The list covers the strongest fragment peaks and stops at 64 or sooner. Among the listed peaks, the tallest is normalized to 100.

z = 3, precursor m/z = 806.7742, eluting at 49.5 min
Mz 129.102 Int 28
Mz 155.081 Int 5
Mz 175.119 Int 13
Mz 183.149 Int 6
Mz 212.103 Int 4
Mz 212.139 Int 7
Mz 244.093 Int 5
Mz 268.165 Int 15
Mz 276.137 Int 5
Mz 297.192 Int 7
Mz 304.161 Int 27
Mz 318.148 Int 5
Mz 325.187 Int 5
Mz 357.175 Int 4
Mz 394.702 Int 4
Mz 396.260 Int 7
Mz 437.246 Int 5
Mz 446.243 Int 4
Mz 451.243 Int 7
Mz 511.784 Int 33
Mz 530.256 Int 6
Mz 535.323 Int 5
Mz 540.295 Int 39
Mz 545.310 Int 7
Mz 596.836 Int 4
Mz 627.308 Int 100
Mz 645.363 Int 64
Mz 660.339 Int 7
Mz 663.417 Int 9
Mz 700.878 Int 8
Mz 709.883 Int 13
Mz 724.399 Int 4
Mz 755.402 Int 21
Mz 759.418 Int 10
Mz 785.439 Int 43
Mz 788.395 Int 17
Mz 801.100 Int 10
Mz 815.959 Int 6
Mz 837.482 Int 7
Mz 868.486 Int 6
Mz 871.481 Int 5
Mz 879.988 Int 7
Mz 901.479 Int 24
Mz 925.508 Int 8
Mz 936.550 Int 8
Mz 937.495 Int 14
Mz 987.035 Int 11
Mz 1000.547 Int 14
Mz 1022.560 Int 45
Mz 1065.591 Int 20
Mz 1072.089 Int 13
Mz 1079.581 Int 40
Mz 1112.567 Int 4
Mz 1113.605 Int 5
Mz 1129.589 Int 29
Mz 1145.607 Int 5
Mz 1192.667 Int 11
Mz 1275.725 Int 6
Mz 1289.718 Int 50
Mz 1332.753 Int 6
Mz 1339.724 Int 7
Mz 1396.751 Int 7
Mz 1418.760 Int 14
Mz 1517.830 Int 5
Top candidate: KM[Oxidation]GLVDQLVEPLGPGLKPPEER (confidence 0.99)
Modifications: oxidation on M2
Elemental formula: C107H180N28O33S
Calculated mass: 2417.2988 Da
Mass error: +0.8 ppm
Explained intensity: 94%
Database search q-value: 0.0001
From protein: Trifunctional enzyme subunit alpha, mitochondrial (HADHA, P40939)
Neutral mass: 2417.301 Da
Order taken from the database: G3-L4, P19-E20
What each peak is:
Mz 129.102 Int 28 (?)
Mz 155.081 Int 5 (int GP)
Mz 175.119 Int 13 (y1)
Mz 183.149 Int 6 (?)
Mz 212.103 Int 4 (int GPG)
Mz 212.139 Int 7 (b2-CH4SO)
Mz 244.093 Int 5 (int DQ)
Mz 268.165 Int 15 (int PLG)
Mz 276.137 Int 5 (b2)
Mz 297.192 Int 7 (?)
Mz 304.161 Int 27 (y2)
Mz 318.148 Int 5 (int M[Oxidation]GL)
Mz 325.187 Int 5 (int LGPG)
Mz 357.175 Int 4 (int DQL)
Mz 394.702 Int 4 (b7++)
Mz 396.260 Int 7 (int PGLK)
Mz 437.246 Int 5 (?)
Mz 446.243 Int 4 (b4)
Mz 451.243 Int 7 (b8++)
Mz 511.784 Int 33 (y9++)
Mz 530.256 Int 6 (y4)
Mz 535.323 Int 5 (int PLGPGL)
Mz 540.295 Int 39 (y10++)
Mz 545.310 Int 7 (b5)
Mz 596.836 Int 4 (y11++)
Mz 627.308 Int 100 (y5)
Mz 645.363 Int 64 (y12++)
Mz 660.339 Int 7 (b6)
Mz 663.417 Int 9 (?)
Mz 700.878 Int 8 (y13-H2O++)
Mz 709.883 Int 13 (y13++)
Mz 724.399 Int 4 (b7-CH4SO)
Mz 755.402 Int 21 (y6)
Mz 759.418 Int 10 (y14++)
Mz 785.439 Int 43 (precursor-CH4SO+++)
Mz 788.395 Int 17 (b7)
Mz 801.100 Int 10 (precursor-NH3+++)
Mz 815.959 Int 6 (y15++)
Mz 837.482 Int 7 (b8-CH4SO)
Mz 868.486 Int 6 (y7)
Mz 871.481 Int 5 (y16-NH3++)
Mz 879.988 Int 7 (y16++)
Mz 901.479 Int 24 (b8)
Mz 925.508 Int 8 (y8)
Mz 936.550 Int 8 (b9-CH4SO)
Mz 937.495 Int 14 (y17++)
Mz 987.035 Int 11 (y18++)
Mz 1000.547 Int 14 (b9)
Mz 1022.560 Int 45 (y9)
Mz 1065.591 Int 20 (b10-CH4SO)
Mz 1072.089 Int 13 (y20++)
Mz 1079.581 Int 40 (y10)
Mz 1112.567 Int 4 (b10-NH3)
Mz 1113.605 Int 5 (y21-CH4SO++)
Mz 1129.589 Int 29 (b10)
Mz 1145.607 Int 5 (y21++)
Mz 1192.667 Int 11 (y11)
Mz 1275.725 Int 6 (b12-CH4SO)
Mz 1289.718 Int 50 (y12)
Mz 1332.753 Int 6 (b13-CH4SO)
Mz 1339.724 Int 7 (b12)
Mz 1396.751 Int 7 (b13)
Mz 1418.760 Int 14 (y13)
Mz 1517.830 Int 5 (y14)

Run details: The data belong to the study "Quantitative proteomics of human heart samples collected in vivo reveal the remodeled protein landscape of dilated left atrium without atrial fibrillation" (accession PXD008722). Origin (species): Homo sapiens. Experimental condition: material: right atrium biopsy; clinical group: mitral valve regurgitation; fraction: 12. Enzyme: trypsin. Spectra from Q Exactive, fragmentation method HCD.